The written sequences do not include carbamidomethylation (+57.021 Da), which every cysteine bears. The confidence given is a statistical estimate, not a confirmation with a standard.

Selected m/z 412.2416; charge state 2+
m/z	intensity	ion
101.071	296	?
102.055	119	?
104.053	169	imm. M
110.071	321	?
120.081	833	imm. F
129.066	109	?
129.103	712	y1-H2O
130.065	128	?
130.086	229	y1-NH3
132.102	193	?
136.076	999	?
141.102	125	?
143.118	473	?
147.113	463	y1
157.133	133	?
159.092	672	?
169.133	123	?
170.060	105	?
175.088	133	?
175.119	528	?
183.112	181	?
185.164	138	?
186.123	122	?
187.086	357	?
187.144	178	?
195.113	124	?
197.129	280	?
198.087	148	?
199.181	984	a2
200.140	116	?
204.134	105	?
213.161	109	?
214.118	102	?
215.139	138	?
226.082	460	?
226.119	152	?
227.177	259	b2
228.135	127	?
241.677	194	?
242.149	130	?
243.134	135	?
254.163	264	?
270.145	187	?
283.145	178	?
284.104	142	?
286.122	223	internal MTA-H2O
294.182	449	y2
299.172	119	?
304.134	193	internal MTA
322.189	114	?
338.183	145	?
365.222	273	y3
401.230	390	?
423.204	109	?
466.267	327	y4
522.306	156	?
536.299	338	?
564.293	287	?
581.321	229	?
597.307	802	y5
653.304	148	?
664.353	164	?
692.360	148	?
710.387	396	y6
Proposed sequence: LLMTAFK
Posterior probability: 99%
Precursor mass error: +1.6 ppm
Share of listed intensity explained: 37%
Organism: Vibrio cholerae
Measured neutral mass: 822.469 Da

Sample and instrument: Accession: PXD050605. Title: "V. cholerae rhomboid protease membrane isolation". Sample source (organism): Vibrio cholerae O1 biovar El Tor str. N16961. Membrane fractions of Vibrio cholerae wild type, a glpG deletion mutant and an rssP insertion mutant were compared by label-free proteomics. The aim was to find proteins that need the rhomboid proteases GlpG or RssP for membrane localization. Recorded for this sample: strain: N16961; material: membrane fraction; fraction: gel band 10. Cleaved with trypsin. Spectra were acquired on Orbitrap Fusion Lumos.